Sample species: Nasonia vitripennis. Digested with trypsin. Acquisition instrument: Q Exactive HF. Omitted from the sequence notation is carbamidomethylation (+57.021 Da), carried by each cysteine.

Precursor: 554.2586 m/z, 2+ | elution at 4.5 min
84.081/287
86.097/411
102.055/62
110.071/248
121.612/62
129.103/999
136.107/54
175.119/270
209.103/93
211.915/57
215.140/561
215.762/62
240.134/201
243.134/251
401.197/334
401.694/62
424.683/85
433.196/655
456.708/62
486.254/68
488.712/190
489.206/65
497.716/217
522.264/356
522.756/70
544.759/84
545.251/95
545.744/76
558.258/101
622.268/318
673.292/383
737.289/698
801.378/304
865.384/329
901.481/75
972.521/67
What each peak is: K-NH3 immonium (84.081); L/I immonium (86.097); E immonium (102.055); y1+ (175.119); a2+ (215.140); b2+ (243.134); y7-CH4SO++ (401.197); y7-NH3++ (424.683); y7++ (433.196); b4+ (486.254); y8-H2O++ (488.712); y8-NH3++ (489.206); y8++ (497.716); parent-CH4SO++ (522.264); parent-H2O++ (545.251); parent-NH3++ (545.744); y5+ (622.268); y6-CH4SO+ (673.292); y6+ (737.289); y7+ (865.384)
Putative peptide: LEKDNAM[Oxidation]DR (secure, 99%)
PTMs: oxidation on M7 | Formula: C43H74N14O18S | Mass error: +0.0 ppm | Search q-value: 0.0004 | Observed mass: 1106.503 Da | Residues whose order the peaks leave open: N5-D8